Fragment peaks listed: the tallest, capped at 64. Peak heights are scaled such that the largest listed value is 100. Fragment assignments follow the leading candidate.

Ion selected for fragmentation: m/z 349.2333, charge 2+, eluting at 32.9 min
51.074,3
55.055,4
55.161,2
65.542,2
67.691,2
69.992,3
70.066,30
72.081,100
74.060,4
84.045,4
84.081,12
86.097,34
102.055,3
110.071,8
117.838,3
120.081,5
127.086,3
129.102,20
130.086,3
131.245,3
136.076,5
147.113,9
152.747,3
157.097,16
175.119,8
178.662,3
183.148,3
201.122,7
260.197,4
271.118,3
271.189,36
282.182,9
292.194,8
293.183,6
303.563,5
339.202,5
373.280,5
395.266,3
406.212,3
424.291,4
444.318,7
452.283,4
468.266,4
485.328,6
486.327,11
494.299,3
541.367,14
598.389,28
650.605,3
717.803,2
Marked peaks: 72.081 -> immonium V, 271.189 -> y5^2, 86.097 -> immonium L/I, 70.066 -> immonium P, 598.389 -> y6, 129.102 -> a2, 157.097 -> b2, 541.367 -> y5, 84.081 -> immonium K-NH3, 282.182 -> internal PAL, 147.113 -> y1, 444.318 -> y4, 373.280 -> y3, 339.202 -> internal GPAL, 260.197 -> y2, 130.086 -> y1-NH3, 395.266 -> internal PALL
Interpretation: VGPALLK
Est. probability: 99%
Not ruled out: none close
Calculated mass: 696.4534 Da; Precursor mass error: -2.0 ppm; Matched intensity: 71%; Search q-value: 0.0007; Protein: F-box/WD repeat-containing protein 9 (FBXW9, Q2T9T9); Position in protein: 295-301; Taxon: Bos taurus; Order taken from the database: none

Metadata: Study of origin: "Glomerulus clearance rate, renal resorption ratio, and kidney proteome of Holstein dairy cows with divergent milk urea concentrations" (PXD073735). Sample source (organism): Bos taurus. Enzyme used for proteolysis: trypsin. The instrument was Q Exactive HF.